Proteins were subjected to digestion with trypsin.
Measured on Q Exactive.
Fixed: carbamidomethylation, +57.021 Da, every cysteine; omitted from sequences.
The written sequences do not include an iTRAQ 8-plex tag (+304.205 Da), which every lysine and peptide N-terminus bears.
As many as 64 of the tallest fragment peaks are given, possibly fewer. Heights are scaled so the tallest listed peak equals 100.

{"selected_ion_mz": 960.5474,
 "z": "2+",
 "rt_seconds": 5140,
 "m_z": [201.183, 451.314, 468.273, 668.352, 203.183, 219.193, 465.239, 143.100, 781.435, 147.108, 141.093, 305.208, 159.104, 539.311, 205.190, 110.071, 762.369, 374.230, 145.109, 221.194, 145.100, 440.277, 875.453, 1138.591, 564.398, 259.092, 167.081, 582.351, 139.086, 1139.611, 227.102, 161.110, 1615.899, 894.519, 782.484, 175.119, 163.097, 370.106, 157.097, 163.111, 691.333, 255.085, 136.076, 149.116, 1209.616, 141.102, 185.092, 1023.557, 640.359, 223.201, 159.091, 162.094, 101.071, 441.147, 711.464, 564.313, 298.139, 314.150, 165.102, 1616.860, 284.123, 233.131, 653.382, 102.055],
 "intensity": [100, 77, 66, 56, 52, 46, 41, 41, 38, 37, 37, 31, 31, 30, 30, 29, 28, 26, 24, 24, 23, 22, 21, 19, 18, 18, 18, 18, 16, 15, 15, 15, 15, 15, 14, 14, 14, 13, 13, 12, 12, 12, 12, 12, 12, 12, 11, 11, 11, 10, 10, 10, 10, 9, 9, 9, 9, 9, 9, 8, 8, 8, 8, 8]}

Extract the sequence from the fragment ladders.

Converting the precursor at m/z 960.5474 (2+) to neutral mass gives 1919.080 Da.

From the C-terminus, the y series, with water plus one proton (19.018) as its origin:
y1 451.314: +432.296 = K(+304.21)
y2 564.398: +113.084 = L/I
y3 711.464: +147.066 = F
Between the last y ion and the whole peptide (MH+): 1208.62 = an unassigned stretch

b series from the N-terminal end, starting value H+ (1.007):
b1 468.273: +467.266 = Y with the terminal +304.21
b2 539.311: +71.038 = A
b3 668.352: +129.041 = E
b4 781.435: +113.083 = L/I
b5 894.519: +113.084 = L/I
b6 1023.557: +129.038 = E
b7 1138.591: +115.034 = D
b8 1209.616: +71.025 = A
Remaining mass between the last b ion and MH+ - H2O: 692.46 = an unassigned stretch

So the match is YAELLEDAFLK, and its mass works out to 1919.087 Da. Telling L from I takes more than these masses.

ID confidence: firm, 99%
Assignments:
- 451.314: y1
- 564.398: y2
- 711.464: y3
- 468.273: b1
- 539.311: b2
- 668.352: b3
- 781.435: b4
- 894.519: b5
- 1023.557: b6
- 1138.591: b7
- 1209.616: b8
- 440.277: a1
- 640.359: a3
- 102.055: imm. E
- 136.076: imm. Y
- 305.208: tag ion